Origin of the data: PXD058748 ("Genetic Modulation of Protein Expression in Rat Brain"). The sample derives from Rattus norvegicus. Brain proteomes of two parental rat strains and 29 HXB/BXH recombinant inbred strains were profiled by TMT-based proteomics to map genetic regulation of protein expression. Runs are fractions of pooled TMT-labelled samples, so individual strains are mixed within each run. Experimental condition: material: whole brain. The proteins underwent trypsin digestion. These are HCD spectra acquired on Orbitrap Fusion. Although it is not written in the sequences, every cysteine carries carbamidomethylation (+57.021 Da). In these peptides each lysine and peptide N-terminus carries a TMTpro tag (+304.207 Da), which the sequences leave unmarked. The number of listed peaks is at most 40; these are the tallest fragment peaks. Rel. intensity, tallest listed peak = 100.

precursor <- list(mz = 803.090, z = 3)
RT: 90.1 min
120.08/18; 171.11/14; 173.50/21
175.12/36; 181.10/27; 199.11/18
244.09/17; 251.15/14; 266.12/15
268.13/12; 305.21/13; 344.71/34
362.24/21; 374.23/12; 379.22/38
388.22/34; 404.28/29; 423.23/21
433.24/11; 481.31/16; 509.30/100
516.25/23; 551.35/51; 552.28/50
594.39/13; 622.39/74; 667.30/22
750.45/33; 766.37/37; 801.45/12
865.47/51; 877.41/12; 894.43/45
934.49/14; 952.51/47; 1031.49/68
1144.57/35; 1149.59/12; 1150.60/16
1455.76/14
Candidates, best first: {"GFIQDSPTIIHQVDETFR": "near certain"}
Mods: only the fixed ones
Molecular formula: C102[13C]7H168N26[15N]2O33
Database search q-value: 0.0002
Neutral mass: 2406.248 Da
Order not shown by the fragments: P7-T8, T16-F17
Matched peaks: 509.30 is b2, 622.39 is b3, 1031.49 is y8, 865.47 is b5, 552.28 is y4, 952.51 is b6, 894.43 is y7, 766.37 is y6, 175.12 is y1, 1144.57 is y9, 750.45 is b4, 181.10 is int(PT-H2O), 516.25 is y8++, 667.30 is y5, 362.24 is b1, 423.23 is y3, 120.08 is imm(F), 199.11 is int(PT), 244.09 is int(QD), 481.31 is a2, 1150.60 is b8, 266.12 is int(HQ), 934.49 is b6-H2O, 251.15 is int(IH), 1455.76 is y12, 171.11 is int(PT-CO), 594.39 is a3, 305.21 is whole tag, 268.13 is y4-NH3++, 877.41 is y7-NH3